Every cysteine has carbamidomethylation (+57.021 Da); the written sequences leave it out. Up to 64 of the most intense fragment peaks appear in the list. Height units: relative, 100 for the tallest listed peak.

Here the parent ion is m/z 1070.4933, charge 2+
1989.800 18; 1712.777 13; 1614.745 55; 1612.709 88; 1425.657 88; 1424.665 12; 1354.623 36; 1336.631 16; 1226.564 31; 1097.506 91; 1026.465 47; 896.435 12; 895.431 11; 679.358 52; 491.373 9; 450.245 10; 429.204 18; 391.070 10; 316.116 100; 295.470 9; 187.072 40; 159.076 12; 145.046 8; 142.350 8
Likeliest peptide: DAEIVGMAQQAMTDTQFGAR
Match probability: 99%
PTMs: none
Elemental formula: C88H142N26O32S2
Calculated monoisotopic mass: 2138.9725 Da
Precursor mass error: -0.2 ppm
Backbone bonds with an ion: 10 of 19
Neutral mass: 2138.972 Da
Order taken from the database: D1-A2, G6-M7, A8-Q10, T13-D14, T15-Q16, F17-R20
Fragment ions:
ion	m/z
a2	159.076
b2	187.072
b3	316.116
b4	429.204
y4	450.245
y6	679.358
y8	895.431
y8 isotope	896.435
y9	1026.465
y10	1097.506
y13	1424.665
y15	1612.709

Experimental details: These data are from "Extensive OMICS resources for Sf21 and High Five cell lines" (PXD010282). Species listed for the study: Spodoptera frugiperda and Trichoplusia ni. Recorded for this sample: strain: High Five; material: cells; extract: tryptic peptides, high pH reversed-phase prefractionated; method: MaxQuant Andromeda peak list, HCD FTMS. Digestion: trypsin. The peak lists were processed by MaxQuant, which moves fragments of known charge to their 1+ m/z.